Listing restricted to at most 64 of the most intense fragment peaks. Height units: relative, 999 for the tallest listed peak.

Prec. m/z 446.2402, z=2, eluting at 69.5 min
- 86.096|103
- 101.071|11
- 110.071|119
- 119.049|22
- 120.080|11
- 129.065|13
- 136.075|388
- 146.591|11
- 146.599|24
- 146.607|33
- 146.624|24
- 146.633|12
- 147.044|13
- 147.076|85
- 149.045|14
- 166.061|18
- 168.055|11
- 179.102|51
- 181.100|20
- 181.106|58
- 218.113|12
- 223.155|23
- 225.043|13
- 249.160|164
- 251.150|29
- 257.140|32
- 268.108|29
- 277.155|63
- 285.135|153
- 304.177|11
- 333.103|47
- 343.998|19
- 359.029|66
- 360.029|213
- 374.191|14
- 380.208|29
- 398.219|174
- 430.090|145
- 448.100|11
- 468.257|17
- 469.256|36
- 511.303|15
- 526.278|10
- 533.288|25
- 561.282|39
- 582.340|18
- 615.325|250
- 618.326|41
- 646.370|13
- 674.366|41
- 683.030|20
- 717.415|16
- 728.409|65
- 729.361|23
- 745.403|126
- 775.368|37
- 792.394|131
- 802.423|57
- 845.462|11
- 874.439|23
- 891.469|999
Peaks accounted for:
147.076	y2
218.113	y3
468.257	y5
615.325	y6
728.409	y7
277.155	b2
561.282	b4
674.366	b5
745.403	b6
802.423	b7
129.065	y2-H2O
249.160	a2
533.288	a4
646.370	a5
891.469	precursor
398.219	internal-LFH
469.256	internal-FHIA
511.303	internal-LFHI
86.096	imm. L/I
110.071	imm. H
120.080	imm. F
136.075	imm. Y
Interpretation: YLFHIAGA
Probability correct: 99%
Close rivals: none
PTMs: none; Elemental formula: C44H62N10O10; Calculated mass: 890.4650 Da; Mass error: +0.9 ppm; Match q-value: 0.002; From protein: Translocating chain-associated membrane protein 1 (TRAM1, Q15629); Species: Homo sapiens; Order not shown by the fragments: none

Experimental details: The biological source of the sample is Homo sapiens. Recorded for this sample: run type: fraction series; strain: SK-N-MC expressing HLA-A*02:01; material: cells; health: Ewing sarcoma; treatment: untreated; extract: HLA class I peptides (bb7.2 immunoprecipitation); fraction: 5. Peptides analyzed as is, no protease digest. Note that the instrument was Orbitrap Fusion.